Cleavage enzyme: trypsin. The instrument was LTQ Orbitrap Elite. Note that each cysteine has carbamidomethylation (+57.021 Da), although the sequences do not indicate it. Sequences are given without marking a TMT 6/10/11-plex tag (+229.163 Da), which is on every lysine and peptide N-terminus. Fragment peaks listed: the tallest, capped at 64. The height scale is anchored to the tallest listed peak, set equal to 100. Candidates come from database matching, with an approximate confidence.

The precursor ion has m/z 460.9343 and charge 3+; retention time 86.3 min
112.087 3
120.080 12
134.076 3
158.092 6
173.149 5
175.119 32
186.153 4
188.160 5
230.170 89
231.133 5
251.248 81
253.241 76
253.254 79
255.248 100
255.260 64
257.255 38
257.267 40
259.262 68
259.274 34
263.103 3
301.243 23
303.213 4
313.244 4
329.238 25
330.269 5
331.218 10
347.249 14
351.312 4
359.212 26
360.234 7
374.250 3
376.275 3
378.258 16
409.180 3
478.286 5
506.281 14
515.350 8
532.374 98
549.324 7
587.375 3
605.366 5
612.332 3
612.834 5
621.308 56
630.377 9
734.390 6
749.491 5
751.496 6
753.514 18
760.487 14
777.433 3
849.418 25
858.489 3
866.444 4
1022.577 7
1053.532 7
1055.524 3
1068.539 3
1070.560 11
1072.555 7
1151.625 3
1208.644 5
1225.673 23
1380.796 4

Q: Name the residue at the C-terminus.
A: Arginine, i.e. R.

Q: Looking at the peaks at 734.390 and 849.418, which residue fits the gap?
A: Subtraction gives 115.028, which matches the residue mass of aspartate (D) (115.027).

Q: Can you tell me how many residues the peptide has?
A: Residue count: 7.

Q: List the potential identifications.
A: EFDLDKR
ID confidence: secure, 99%

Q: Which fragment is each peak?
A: y1 (175.119), y2 (532.374), y4 (760.487), y6 (1022.577), b1 (359.212), b2 (506.281), b3 (621.308), b4 (734.390), b5 (849.418), y1-NH3 (158.092), y2-NH3 (515.350), y3-NH3 (630.377), y5-NH3 (858.489), a1 (331.218), a2 (478.286), p (1380.796), Imm-R-NH3 (112.087), Imm-F (120.080), whole tag (230.170)

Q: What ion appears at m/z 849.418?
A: The ion b5 accounts for m/z 849.418: the first 5 residues (EFDLD), charge 1+.